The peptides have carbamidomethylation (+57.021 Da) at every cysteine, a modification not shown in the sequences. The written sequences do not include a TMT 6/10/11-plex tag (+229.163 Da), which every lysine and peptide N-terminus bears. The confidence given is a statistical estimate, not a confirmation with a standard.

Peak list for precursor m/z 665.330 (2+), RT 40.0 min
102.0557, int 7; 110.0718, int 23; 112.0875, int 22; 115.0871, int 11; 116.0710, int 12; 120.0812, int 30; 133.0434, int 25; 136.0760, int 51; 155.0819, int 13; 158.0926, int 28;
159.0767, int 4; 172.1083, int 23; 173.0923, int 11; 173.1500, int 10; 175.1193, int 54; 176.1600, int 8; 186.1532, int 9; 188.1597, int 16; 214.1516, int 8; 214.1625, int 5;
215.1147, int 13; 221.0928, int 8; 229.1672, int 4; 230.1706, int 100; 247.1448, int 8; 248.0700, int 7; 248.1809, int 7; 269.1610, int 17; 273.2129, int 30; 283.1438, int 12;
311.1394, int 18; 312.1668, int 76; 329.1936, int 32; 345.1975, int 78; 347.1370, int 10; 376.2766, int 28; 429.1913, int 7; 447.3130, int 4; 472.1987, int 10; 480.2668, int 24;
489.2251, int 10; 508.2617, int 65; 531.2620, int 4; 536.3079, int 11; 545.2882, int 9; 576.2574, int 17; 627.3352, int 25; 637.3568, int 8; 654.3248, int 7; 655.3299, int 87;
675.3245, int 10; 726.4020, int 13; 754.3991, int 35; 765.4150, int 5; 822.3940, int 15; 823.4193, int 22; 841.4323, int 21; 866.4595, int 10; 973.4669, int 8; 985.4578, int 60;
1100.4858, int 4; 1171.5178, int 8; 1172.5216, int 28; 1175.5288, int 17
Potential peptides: {"DYFVSCPGR": 0.99}
Formula: C56[13C]4H89N14[15N]O17S
Cleavages seen: 7 of 8
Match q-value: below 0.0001
Stretches of unproven order: P7-G8
Labelled peaks: {"175.1193": "y1", "329.1936": "y3", "489.2251": "y4", "576.2574": "y5", "675.3245": "y6", "822.3940": "y7", "985.4578": "y8", "345.1975": "b1", "508.2617": "b2", "655.3299": "b3", "754.3991": "b4", "841.4323": "b5", "158.0926": "y1-17", "215.1147": "y2-17", "312.1668": "y3-17", "472.1987": "y4-17", "823.4193": "b5-18", "480.2668": "a2", "627.3352": "a3", "726.4020": "a4", "155.0819": "internal PG", "247.1448": "internal FV", "248.0700": "internal SC", "283.1438": "internal YF-28", "311.1394": "internal YF", "347.1370": "internal VSC", "112.0875": "Imm-R-17", "120.0812": "Imm-F", "133.0434": "Imm-C(cam)", "136.0760": "Imm-Y", "230.1706": "intact tag"}

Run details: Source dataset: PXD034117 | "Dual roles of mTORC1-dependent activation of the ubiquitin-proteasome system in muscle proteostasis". Sample: Mus musculus. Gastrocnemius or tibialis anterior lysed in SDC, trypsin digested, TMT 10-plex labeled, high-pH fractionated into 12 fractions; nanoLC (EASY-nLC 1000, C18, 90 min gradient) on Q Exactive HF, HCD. Recorded for this sample: material: skeletal muscle. The proteins had been digested by trypsin. The instrument used was Q Exactive HF.